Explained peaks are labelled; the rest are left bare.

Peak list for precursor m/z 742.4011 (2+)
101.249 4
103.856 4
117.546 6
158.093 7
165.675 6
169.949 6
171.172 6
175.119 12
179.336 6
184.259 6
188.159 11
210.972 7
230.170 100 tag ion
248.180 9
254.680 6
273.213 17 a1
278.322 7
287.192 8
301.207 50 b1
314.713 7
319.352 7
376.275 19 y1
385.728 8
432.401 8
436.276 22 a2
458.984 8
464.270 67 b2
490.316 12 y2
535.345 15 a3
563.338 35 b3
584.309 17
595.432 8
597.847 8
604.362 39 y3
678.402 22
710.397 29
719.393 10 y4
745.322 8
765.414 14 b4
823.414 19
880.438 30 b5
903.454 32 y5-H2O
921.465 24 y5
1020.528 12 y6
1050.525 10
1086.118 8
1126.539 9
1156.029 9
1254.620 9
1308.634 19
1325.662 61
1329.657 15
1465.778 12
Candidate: [TMT6plex]-AYVW[Oxidation]DNNK[TMT6plex]
Estimated confidence: probable
PTMs: a TMT 6/10/11-plex tag on the N-terminus, oxidation on W4 and a TMT 6/10/11-plex tag on K8
Theoretical neutral mass: 1482.7873 Da
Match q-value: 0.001
From protein: Acetyl-CoA carboxylase 1 (ACACA, A0A8C0RX08)
Protein positions: 2298-2305
Protein's organism: Canis lupus
Observed mass: 1482.788 Da
Order taken from the database: none

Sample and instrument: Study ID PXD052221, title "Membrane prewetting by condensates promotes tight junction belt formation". Biological source: Canis lupus familiaris. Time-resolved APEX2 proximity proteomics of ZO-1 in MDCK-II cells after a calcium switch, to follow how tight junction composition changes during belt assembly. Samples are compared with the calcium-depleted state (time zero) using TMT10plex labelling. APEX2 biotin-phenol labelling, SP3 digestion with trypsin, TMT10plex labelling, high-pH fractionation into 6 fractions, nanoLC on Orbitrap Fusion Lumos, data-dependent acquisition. Sample details: strain: MDCK-II. Proteolytic enzyme: trypsin. Analysis was carried out on Orbitrap Fusion Lumos.